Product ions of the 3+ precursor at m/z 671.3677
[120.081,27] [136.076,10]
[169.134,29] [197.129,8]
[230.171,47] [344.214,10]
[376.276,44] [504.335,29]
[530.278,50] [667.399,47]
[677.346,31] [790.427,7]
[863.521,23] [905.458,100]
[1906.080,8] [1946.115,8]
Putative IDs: {"[TMT6plex]-NGEFIDLMPVYQK[TMT6plex]": "99%"}
Modified residues: a TMT 6/10/11-plex tag on the N-terminus and a TMT 6/10/11-plex tag on K13 | Chemical formula: C87[13C]8H148N18[15N]2O25S | Monoisotopic mass: 2011.0854 Da | Bond coverage: 9 of 12 | Protein match: Complement factor H (cfh, E2FHP4) | Species: Danio rerio | Cleavage: one end was not made by the enzyme
Annotation:
imm(F) 120.081
imm(Y) 136.076
internal PV-CO 169.134
internal PV 197.129
intact tag 230.171
b1 344.214
y1 376.276
y2 504.335
b3 530.278
y3 667.399
b4 677.346
b5 790.427
y5 863.521
b6 905.458

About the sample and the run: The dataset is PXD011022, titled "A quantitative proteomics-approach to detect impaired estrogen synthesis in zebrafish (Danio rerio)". Sample species: Danio rerio. Experimental condition: material: liver; time: 21 days exposure. Peptides were generated by digestion with trypsin. Analysis was carried out on Q Exactive.